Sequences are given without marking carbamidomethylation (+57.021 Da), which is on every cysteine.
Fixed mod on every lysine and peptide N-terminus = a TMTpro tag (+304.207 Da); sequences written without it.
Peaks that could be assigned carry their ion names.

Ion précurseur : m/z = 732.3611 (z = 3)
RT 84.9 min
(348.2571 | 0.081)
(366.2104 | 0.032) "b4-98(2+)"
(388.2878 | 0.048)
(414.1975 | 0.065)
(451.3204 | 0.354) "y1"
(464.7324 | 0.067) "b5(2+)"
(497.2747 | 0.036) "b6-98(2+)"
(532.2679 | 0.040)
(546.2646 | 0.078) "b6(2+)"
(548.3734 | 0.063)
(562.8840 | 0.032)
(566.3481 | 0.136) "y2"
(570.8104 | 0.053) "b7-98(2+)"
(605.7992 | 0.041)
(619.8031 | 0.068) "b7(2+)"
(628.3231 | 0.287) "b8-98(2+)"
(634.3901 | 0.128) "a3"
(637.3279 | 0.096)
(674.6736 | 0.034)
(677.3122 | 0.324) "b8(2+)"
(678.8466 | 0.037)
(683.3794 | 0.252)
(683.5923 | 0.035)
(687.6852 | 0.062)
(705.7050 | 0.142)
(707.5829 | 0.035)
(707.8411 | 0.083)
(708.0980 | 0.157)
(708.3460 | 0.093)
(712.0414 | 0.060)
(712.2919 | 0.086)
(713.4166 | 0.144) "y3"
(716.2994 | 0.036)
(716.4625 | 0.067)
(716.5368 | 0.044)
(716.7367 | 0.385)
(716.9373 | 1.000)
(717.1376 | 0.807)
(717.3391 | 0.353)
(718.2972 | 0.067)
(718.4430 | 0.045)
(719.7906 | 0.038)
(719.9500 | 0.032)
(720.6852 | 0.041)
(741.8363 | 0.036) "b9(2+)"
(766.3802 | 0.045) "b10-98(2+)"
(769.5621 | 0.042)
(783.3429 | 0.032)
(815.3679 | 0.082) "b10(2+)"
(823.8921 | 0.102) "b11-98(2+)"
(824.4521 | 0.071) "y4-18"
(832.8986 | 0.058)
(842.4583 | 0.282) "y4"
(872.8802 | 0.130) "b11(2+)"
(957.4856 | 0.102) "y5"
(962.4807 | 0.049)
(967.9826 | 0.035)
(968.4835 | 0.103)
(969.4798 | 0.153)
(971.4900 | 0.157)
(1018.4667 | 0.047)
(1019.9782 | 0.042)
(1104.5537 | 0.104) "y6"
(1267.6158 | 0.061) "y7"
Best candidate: NRSS[Phospho]VYFDEFDK (50%) / NRS[Phospho]SVYFDEFDK (45%)
Precursor neutral mass: 2194.061 Da

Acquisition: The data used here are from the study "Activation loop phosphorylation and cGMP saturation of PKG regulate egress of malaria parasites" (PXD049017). Organism: Plasmodium falciparum 3D7. Enzyme used for proteolysis: trypsin. Which instrument and fragmentation? Orbitrap Eclipse and CID.